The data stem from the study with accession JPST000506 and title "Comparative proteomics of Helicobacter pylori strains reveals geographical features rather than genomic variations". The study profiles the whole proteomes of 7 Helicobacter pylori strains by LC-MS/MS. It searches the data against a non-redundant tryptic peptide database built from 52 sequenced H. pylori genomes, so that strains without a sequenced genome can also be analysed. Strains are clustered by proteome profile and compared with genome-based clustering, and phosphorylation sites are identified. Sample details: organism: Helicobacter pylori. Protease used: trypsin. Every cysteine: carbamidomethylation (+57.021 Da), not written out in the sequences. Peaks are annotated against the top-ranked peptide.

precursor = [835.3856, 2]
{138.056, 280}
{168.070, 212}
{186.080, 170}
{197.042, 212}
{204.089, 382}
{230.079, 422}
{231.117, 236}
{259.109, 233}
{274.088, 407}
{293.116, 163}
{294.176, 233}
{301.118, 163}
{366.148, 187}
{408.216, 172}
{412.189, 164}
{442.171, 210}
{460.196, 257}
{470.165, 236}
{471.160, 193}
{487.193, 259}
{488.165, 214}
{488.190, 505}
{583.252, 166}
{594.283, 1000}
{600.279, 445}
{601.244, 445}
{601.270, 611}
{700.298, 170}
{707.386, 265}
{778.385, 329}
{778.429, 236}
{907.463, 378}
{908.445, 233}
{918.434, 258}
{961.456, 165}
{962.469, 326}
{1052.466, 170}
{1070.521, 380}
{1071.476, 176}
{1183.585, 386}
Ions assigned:
594.283	y5+
600.279	b5+
1183.585	y10+
1070.521	y9+
907.463	y8+
707.386	y6+
487.193	b4+
231.117	a2+
470.165	b4-NH3+
259.109	b2+
294.176	y2+
408.216	y3+
583.252	b5-NH3+
Proposed peptide: (-17.03)-QFNNLYEALGENFK
Probability correct: 0.99
PTMs: cyclisation to pyroglutamate on the N-terminus
Formula: C77H108N18O24
Calculated mass: 1668.7784 Da
Precursor error: -13.0 ppm